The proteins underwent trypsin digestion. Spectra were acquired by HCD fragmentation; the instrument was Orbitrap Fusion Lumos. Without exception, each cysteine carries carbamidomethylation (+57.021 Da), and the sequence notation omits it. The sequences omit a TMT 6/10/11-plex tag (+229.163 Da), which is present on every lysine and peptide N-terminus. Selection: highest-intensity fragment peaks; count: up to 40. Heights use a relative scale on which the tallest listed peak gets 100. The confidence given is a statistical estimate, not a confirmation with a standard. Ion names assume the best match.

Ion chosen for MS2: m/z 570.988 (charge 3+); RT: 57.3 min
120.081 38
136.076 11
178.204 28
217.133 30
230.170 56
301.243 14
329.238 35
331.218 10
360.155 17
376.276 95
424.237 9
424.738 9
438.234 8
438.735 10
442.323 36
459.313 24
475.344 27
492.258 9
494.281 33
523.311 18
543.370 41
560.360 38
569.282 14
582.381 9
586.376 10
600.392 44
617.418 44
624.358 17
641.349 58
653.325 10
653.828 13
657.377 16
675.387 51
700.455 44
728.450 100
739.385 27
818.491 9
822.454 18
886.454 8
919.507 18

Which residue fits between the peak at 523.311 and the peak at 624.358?
The spacing of 101.047 matches threonine (T), whose residue mass is 101.048.

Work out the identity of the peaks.
376.276 [y1 +K], 523.311 [y2 +M(ox)], 624.358 [y3 +T], 739.385 [y4 +D], 886.454 [y5 +F], 492.258 [y6²⁺ +P], 329.238 [b1 +V], 442.323 [b2 +L], 543.370 [b3 +T], 600.392 [b4 +G], 728.450 [b5 +Q], 459.313 [y2-CH4SO], 560.360 [y3-CH4SO], 675.387 [y4-CH4SO], 822.454 [y5-CH4SO], 919.507 [y6-CH4SO], 582.381 [b4-H2O], 301.243 [a1], 700.455 [a5], 360.155 [int PFD], 120.081 [imm F], 230.170 [whole tag]

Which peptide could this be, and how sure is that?
VLTGQPFDTM(ox)K
Match confidence: 99%

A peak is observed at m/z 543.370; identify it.
Ion: b3. m/z: 543.370. Corresponds to the first 3 residues (VLT), charge 1+.

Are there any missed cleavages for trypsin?
Zero missed sites.